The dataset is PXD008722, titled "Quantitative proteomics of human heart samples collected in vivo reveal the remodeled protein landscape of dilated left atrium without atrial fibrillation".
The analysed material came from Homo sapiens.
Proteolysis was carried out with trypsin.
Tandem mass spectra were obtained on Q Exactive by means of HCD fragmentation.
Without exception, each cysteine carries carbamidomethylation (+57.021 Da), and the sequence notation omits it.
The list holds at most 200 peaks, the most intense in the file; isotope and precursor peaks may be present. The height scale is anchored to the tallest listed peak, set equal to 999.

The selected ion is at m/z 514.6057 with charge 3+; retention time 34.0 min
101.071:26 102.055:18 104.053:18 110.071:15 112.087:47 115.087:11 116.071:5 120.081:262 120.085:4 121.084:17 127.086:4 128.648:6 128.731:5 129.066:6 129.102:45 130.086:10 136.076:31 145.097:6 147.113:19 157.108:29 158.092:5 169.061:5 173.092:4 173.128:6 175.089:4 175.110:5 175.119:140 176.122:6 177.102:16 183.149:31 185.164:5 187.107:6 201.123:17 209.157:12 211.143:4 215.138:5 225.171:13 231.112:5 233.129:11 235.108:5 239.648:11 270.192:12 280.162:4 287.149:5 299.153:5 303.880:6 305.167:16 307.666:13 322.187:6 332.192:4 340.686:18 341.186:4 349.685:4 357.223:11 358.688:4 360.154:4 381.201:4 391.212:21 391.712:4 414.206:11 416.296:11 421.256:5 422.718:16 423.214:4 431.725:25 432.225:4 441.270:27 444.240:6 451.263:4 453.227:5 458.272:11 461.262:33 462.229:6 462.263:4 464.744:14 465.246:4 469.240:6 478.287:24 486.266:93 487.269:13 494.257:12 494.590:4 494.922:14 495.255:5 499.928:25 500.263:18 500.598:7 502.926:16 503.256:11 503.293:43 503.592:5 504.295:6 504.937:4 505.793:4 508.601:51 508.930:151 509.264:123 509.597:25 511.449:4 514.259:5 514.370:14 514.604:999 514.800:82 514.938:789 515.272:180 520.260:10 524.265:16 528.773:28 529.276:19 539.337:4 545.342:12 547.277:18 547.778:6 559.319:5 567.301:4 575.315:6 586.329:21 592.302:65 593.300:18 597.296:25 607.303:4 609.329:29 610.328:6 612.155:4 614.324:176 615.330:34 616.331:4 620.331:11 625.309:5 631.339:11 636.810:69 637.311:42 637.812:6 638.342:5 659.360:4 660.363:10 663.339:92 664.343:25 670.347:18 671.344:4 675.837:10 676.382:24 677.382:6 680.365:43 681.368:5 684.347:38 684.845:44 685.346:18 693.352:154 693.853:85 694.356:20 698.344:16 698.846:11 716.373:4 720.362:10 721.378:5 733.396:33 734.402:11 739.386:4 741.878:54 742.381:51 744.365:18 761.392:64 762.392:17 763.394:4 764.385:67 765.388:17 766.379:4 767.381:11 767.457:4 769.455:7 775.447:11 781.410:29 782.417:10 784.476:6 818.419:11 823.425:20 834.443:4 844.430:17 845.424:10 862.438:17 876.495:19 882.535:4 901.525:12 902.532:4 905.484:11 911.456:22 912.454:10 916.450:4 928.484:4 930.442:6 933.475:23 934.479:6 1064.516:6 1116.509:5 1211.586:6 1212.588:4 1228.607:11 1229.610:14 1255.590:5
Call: RISEQFTAMFRR
Confidence: secure, 99%
Modifications: none
Chemical formula: C67H108N22O18S
Monoisotopic mass: 1540.7933 Da
Precursor mass error: +1.3 ppm
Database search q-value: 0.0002
Measured neutral mass: 1540.795 Da
Order not fixed by the main ion series: none
Fragment ions: p 3+ 514.604; p 3+ 13C 514.938; immonium F 120.081; p 3+ 13C2 515.272; b(5) 614.324; y(11) 2+ 693.352; p-NH3 3+ 508.930; y(1) 175.119; p-NH3 3+ 13C 509.264; b(4) 486.266; y(5)-NH3 663.339; y(11) 2+ 13C 693.853; y(10) 2+ 636.810; y(6)-NH3 764.385; y(4)-NH3 592.302; b(6) 761.392; p-H2O 3+ 508.601; immonium R-NH3 112.087; y(11)-NH3 2+ 684.845; y(5) 680.365; y(10) 2+ 13C 637.311; b(11) 2+ 684.347; b(5) 13C 615.330; y(3)-NH3 461.262; a(6) 733.396; y(6) 781.410; y(4) 609.329; y(1)-H2O 157.108; y(8) 2+ 528.773; immonium Q 101.071; y(5)-NH3 13C 664.343; p-NH3 3+ 13C2 509.597; b(5)-NH3 597.296; b(7) 2+ 431.725; y(3) 478.287; b(8) 933.475; y(7)-NH3 911.456; a(5) 586.329; y(6) 2+ 391.212; y(11) 2+ 13C2 694.356; y(8) 2+ 13C 529.276; y(4)-NH3 13C 593.300; y(11)-NH3 2+ 13C 685.346; y(5) 2+ 340.686; immonium M 104.053; immonium E 102.055; b(6)-NH3 744.365; b(6) 13C 762.392; immonium F 13C 121.084; y(6)-NH3 13C 765.388; b(7)-H2O 844.430; internal-IS 201.123; b(7) 862.438; y(4) 2+ 305.167; b(7)-H2O 2+ 422.718; y(7) 2+ 464.744; b(5) 2+ 307.666; b(4) 13C 487.269; b(2) 270.192; a(8) 905.484; a(4) 458.272; b(3) 357.223; a(6) 13C 734.402; y(3) 2+ 239.648; y(6) 13C 782.417; y(7)-NH3 13C 912.454; y(8)-NH3 2+ 520.260; b(11)-NH3 2+ 675.837; b(8) 13C 934.479; b(10) 1211.586; b(9) 1064.516; y(10) 2+ 13C2 637.812; internal-IS-CO 173.128; y(4) 13C 610.328; y(1) 13C 176.122; b(4)-NH3 469.240; internal-TA-CO 145.097; y(10)-NH3 1255.590; y(5) 13C 681.368; b(5)-NH3 2+ 299.153; y(1)-NH3 158.092; y(7) 2+ 13C 465.246; b(2)-NH3 2+ 127.086; a(7) 834.443; internal-TA 173.092; y(6) 2+ 13C 391.712; b(10) 13C 1212.588; y(5) 2+ 13C 341.186; b(7) 2+ 13C 432.225; b(6) 13C2 763.394; y(3)-NH3 13C 462.263; b(6) 2+ 381.201; y(7) 928.484; b(8)-NH3 916.450; b(5) 13C2 616.331; b(7)-NH3 2+ 423.214